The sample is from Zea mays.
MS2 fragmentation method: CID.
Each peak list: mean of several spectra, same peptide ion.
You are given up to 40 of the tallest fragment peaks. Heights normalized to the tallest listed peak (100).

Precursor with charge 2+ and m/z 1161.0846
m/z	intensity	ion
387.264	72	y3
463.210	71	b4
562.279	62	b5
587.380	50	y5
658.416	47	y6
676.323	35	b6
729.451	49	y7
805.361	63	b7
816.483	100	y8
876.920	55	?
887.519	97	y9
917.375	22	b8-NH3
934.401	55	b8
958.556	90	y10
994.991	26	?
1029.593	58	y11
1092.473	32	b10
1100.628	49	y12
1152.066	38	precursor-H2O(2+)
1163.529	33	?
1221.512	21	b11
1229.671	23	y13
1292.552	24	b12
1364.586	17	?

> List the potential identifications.
SFVEVNEEGTEAAAASAATVVLR - almost certain

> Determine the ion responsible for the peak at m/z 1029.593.
The peak at m/z 1029.593 belongs to y11, i.e. the last 11 residues (AAASAATVVLR), charge 1+.

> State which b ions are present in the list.
b4, b5, b6, b7, b8, b10, b11 and b12.